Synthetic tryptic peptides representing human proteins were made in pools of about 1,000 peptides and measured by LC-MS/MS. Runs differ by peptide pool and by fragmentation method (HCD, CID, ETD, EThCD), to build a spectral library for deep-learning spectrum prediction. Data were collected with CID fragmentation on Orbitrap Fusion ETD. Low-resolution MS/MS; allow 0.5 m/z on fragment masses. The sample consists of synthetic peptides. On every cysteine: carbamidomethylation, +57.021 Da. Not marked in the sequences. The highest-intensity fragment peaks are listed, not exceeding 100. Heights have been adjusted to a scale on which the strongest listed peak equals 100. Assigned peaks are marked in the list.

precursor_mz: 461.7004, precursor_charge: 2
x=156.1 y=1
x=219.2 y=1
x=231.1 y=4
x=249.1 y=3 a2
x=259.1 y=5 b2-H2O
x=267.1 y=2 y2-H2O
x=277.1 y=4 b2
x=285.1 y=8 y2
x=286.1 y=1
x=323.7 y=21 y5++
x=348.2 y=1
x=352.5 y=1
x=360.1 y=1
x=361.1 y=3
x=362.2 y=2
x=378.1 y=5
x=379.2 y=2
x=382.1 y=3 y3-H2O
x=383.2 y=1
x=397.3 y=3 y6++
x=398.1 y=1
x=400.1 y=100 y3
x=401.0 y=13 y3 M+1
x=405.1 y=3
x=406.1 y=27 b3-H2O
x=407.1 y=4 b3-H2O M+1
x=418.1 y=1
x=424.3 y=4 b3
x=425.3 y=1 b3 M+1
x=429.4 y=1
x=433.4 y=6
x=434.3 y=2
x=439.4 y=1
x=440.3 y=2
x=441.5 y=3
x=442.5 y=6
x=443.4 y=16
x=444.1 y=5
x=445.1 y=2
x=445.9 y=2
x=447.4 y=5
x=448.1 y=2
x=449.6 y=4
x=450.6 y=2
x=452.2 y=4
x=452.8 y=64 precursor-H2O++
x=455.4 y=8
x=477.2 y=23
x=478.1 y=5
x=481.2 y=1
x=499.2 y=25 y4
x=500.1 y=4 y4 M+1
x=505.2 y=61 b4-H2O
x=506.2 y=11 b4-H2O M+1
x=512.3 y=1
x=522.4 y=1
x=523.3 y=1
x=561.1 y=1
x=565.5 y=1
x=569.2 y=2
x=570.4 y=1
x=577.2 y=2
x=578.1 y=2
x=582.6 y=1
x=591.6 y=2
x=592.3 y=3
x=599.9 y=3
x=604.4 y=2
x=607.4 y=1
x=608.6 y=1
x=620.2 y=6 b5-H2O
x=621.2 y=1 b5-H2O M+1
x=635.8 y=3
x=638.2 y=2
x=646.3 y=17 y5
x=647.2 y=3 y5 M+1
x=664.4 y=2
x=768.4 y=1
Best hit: EFFVDEH [secure, 99%]
Theoretical neutral mass: 921.3868 Da
Precursor error: -0.7 ppm
Neutral mass: 921.386 Da
Specificity: one end was not made by the enzyme